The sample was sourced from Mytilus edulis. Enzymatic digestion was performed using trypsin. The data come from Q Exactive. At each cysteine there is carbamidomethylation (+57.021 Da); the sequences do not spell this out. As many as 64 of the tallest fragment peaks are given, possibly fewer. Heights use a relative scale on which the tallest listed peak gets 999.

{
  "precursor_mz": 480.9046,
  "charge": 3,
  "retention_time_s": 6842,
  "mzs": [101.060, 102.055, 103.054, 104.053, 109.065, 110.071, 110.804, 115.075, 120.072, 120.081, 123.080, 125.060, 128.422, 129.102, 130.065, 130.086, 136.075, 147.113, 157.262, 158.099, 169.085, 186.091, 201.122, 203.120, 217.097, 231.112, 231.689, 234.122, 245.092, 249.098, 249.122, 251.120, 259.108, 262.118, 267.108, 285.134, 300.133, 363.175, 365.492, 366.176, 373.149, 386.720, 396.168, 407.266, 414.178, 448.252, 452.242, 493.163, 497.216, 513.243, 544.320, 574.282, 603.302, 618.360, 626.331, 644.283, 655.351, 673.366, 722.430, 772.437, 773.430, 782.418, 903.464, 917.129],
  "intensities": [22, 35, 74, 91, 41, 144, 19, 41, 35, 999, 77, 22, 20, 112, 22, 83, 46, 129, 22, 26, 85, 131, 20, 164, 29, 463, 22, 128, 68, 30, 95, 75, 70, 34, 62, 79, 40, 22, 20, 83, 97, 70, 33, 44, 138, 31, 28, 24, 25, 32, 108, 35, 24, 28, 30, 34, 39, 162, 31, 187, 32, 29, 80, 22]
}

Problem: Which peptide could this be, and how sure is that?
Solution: EFNFMVEHFLK
Estimated confidence: near certain

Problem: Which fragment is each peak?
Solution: a1 (102.06), immonium M (104.05), immonium H (110.07), immonium F (120.08), y1-H2O (129.10), y1-NH3 (130.09), y1 (147.11), int(FN-CO) (234.12), int(EH-H2O) (249.10), a2 (249.12), b2-H2O (259.11), int(FN) (262.12), int(EH) (267.11), int(HF) (285.13), int(VEH) (366.18), b3-H2O (373.15), y6++ (386.72), int(EHF-H2O) (396.17), y3 (407.27), int(EHF) (414.18), y7++ (452.24), int(MVEH) (497.22), int(VEHF) (513.24), y4 (544.32), y9-NH3++ (574.28), y5-H2O (655.35), y5 (673.37), y6 (772.44), y7 (903.46)